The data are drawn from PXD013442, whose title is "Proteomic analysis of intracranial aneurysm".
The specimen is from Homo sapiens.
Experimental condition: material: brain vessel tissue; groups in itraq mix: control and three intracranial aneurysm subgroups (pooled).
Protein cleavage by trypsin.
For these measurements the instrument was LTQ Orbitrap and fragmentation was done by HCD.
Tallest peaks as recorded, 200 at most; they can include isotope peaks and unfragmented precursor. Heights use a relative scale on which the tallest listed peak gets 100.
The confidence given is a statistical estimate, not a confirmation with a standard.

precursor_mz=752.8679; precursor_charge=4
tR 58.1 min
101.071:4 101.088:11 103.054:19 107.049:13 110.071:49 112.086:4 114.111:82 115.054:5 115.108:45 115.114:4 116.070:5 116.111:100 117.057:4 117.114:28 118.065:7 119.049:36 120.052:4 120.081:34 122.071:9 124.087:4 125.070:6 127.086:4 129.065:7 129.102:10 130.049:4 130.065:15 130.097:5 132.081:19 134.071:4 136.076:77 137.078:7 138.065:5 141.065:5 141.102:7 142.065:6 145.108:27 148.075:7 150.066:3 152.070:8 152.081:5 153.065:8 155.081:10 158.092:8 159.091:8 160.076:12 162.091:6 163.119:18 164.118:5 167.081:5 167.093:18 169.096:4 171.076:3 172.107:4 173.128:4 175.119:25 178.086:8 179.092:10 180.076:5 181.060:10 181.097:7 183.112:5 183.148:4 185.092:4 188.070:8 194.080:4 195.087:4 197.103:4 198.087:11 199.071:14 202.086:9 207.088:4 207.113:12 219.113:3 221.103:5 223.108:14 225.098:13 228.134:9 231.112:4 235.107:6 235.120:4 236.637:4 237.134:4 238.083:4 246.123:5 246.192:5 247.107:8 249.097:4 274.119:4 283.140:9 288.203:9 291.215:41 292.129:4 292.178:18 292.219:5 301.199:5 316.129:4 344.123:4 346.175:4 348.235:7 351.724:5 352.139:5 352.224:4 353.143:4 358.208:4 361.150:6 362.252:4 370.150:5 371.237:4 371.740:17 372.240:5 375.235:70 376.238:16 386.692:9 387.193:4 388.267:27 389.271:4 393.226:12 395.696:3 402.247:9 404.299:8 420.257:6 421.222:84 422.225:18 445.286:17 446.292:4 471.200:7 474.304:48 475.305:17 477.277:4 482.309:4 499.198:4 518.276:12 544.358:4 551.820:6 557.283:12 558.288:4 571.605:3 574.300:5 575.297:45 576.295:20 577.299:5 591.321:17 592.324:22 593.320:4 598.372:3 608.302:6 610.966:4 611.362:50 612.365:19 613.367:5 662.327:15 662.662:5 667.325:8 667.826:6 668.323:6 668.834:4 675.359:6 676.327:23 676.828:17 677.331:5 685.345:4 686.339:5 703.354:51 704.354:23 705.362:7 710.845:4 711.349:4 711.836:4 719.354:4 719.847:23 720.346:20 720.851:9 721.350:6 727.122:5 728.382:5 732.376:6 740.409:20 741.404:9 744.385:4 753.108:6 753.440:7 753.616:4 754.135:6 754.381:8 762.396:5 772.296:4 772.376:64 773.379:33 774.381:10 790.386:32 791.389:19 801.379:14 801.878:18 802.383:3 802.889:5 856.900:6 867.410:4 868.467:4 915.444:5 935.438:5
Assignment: [+144.1021]-FEPGQSYAGVVQYSHSQMQEHVSLR - 99%
Formula: C129[13C]3H198N37[15N]O41S
Calculated mass: 3007.4368 Da
Precursor mass error: +1.9 ppm
Matched intensity: 63%
Cleavages seen: 17 of 24
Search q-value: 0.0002
Protein: Collagen alpha-1(VI) chain (COL6A1, P12109)
Annotated peaks:
101.071,imm Q
110.071,imm H
112.086,imm R-NH3
114.111,reporter ion
115.108,reporter ion
115.114,reporter ion
116.111,reporter ion
117.114,reporter ion
120.081,imm F
127.086,PG-CO internal
129.065,AG internal
136.076,imm Y
137.078,imm Y isotope
145.108,intact tag
155.081,PG internal
158.092,y1-NH3+
175.119,y1+
197.103,SH-CO internal
207.088,SH-H2O internal
207.113,YA-CO internal
225.098,SH internal
228.134,VQ internal
235.107,YA internal
237.134,HV internal
283.140,PGQ internal
288.203,y2+
292.129,QY internal
292.178,b1+
358.208,y3-NH3+
375.235,y3+
376.238,y3+ isotope
393.226,a2+
421.222,b2+
422.225,b2+ isotope
474.304,y4+
475.305,y4+ isotope
518.276,b3+
557.283,b4-H2O+
558.288,b4-H2O+ isotope
575.297,b4+
576.295,b4+ isotope
577.299,b4+ 2nd isotope
611.362,y5+
612.365,y5+ isotope
613.367,y5+ 2nd isotope
662.327,y17+++
662.662,y17+++ isotope
667.325,y11-H2O++
667.826,y11-H2O++ isotope
668.323,y11-H2O++ 2nd isotope
675.359,a5+
676.327,y11++
676.828,y11++ isotope
677.331,y11++ 2nd isotope
685.345,b5-H2O+
703.354,b5+
704.354,b5+ isotope
705.362,b5+ 2nd isotope
710.845,y12-H2O++
711.349,y12-H2O++ isotope
719.847,y12++
720.346,y12++ isotope
720.851,y12++ 2nd isotope
721.350,y12++ 3rd isotope
740.409,y6+
762.396,a6+
772.376,b6-H2O+
773.379,b6-H2O+ isotope
774.381,b6-H2O+ 2nd isotope
790.386,b6+
791.389,b6+ isotope
801.379,y13++
801.878,y13++ isotope
802.383,y13++ 2nd isotope
802.889,y13++ 3rd isotope
856.900,y14-NH3++
868.467,y7+
935.438,b7-H2O+